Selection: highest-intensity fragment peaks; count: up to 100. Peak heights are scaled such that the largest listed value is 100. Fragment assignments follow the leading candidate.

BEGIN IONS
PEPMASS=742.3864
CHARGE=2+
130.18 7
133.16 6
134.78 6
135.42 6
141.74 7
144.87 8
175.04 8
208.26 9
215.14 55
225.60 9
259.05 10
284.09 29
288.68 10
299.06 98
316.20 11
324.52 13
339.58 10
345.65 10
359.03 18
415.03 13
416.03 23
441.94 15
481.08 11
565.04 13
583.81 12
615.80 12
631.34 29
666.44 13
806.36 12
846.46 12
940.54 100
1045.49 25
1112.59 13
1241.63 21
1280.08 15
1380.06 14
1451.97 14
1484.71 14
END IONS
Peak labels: a(2) at 215.14, y(6) at 631.34, y(9) at 940.54, y(11) at 1112.59, y(12) at 1241.63
Ranking:
1) EIEGDPLVNADALK (probable, 90%)
Molecular formula: C64H106N16O24
Precursor mass error: +1.1 ppm
Share of listed intensity explained: 31%
Cleavages seen: 4 of 13
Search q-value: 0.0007
Order not fixed by the main ion series: E1-I2, G4-D5, P6-V8, N9-K14

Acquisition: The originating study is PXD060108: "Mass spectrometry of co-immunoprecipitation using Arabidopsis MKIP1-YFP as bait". Organism of origin: Arabidopsis thaliana. Experimental condition: strain: Col-0; extract: anti-YFP co-immunoprecipitate. Protein cleavage by trypsin. The instrument used was Q Exactive. Processing: isotope clusters collapsed and converted to charge 1; other peaks left as measured.